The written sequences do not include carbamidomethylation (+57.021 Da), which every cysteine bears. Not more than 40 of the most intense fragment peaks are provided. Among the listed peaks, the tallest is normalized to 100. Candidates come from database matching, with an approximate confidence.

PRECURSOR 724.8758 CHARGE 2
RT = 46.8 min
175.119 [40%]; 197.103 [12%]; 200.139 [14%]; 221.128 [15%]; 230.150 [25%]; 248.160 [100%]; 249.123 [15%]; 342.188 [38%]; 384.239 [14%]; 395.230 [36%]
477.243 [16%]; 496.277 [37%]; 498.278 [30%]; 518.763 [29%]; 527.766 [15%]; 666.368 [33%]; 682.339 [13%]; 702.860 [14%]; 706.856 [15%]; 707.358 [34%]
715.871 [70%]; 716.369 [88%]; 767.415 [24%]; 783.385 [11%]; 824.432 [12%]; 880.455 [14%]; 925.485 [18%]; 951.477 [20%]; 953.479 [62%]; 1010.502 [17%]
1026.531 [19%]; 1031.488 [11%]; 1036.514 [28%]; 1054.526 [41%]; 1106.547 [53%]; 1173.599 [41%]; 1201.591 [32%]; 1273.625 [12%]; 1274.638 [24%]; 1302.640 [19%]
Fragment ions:
248.160 → y2 +TK
395.230 → y3 +F
496.277 → y4 +T
682.339 → y6 +GE
783.385 → y7 +T
951.477 → y9 +PA
498.278 → b4
666.368 → b6 +PA
767.415 → b7 +T
824.432 → b8 +G
953.479 → b9 +E
477.243 → b9^2
1054.526 → b10 +T
527.766 → b10^2
1201.591 → b11 +F
1302.640 → b12 +T
230.150 → y2-H2O
1036.514 → b10-H2O
518.763 → b10-H2O^2
200.139 → a2
925.485 → a9
1026.531 → a10
1173.599 → a11
1274.638 → a12
715.871 → prec-H2O^2
716.369 → prec-NH3^2
221.128 → internal-TF-CO
249.123 → internal-TF
Proposed peptides:
1. QVRNPATGETFTK: 0.99
Mods: none | Formula: C62H101N19O21 | Monoisotopic mass: 1447.7419 Da | Matched intensity: 76% | Cleavages seen: 8 of 12 | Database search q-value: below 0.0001 | Protein's organism: Ruegeria pomeroyi | Observed mass: 1447.737 Da | Order taken from the database: Q1-N4, P5-A6
Probable co-eluting peptide: GAGRPEATYQLER, 2+, precursor 724.37. Ions: y1 175.119, b4 342.188, y7 880.455, b10 1031.488, y9 1106.547

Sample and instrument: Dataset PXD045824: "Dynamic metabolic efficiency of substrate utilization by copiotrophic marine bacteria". Organisms in this study: Alteromonas macleodii and Ruegeria pomeroyi DSS-3. Experimental condition: strain: DSS-3; material: cells; medium: glucose + acetate. Proteins were digested with trypsin. Note that the instrument was Orbitrap Fusion.